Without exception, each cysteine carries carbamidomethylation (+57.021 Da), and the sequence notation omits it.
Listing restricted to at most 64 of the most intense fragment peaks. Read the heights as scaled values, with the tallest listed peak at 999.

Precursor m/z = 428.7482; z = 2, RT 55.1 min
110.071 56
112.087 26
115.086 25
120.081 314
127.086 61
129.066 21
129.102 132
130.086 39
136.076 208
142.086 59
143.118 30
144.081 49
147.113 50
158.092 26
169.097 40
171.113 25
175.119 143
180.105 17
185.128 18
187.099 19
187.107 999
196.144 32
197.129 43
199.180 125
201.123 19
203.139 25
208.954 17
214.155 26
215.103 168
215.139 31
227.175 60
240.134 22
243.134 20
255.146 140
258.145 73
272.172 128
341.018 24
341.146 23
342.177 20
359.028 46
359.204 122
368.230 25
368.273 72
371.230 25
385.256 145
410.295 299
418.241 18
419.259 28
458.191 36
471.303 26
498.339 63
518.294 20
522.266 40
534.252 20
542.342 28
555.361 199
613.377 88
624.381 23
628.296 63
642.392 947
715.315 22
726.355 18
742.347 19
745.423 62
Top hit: DVSGILPR - very high
Mods: none; Formula: C37H65N11O12; Bonds covered: 6 of 7; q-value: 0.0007; Neutral mass: 855.482 Da; Residues whose order the peaks leave open: D1-V2
Matched peaks: 112.087 [immonium R-NH3], 143.118 [int. GI-CO], 158.092 [y1-NH3], 171.113 [int. GI], 175.119 [y1], 187.107 [a2], 199.180 [int. IL-CO], 215.103 [b2], 227.175 [int. IL], 240.134 [int. SGI-H2O], 255.146 [y2-NH3], 258.145 [int. SGI], 272.172 [y2], 341.146 [b4-H2O], 368.230 [y3-NH3], 371.230 [int. SGIL], 385.256 [y3], 498.339 [y4], 555.361 [y5], 624.381 [y6-H2O], 642.392 [y6]

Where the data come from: The protein sample was treated with trypsin for digestion. The mass spectrometer used was Orbitrap Exploris 480, with HCD as the fragmentation method.